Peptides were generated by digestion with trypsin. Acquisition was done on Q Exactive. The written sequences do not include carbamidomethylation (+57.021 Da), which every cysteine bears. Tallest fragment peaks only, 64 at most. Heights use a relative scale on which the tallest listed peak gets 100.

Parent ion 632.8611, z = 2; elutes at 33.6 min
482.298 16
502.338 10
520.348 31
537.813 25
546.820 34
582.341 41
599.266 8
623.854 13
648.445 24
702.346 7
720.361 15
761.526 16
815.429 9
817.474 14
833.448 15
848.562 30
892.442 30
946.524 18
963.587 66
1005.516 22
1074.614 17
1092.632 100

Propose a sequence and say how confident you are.
TAEDSLKFLLK, 0.99

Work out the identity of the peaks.
y8 2+ at 482.298, y4-H2O at 502.338, y4 at 520.348, y9-H2O 2+ at 537.813, y9 2+ at 546.820, y10 2+ at 582.341, b6-H2O at 599.266, precursor-H2O 2+ at 623.854, y5 at 648.445, y6 at 761.526, y7 at 848.562, b8 at 892.442, y8 at 963.587, b9 at 1005.516, y9-H2O at 1074.614, y9 at 1092.632

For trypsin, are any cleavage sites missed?
Cleavage was missed after K7, for a total of 1.

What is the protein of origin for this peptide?
Serine carboxypeptidase-like 29 (SCPL29, Q949Q7), residues 157 to 167 (not unique: other genes encoding it, 2).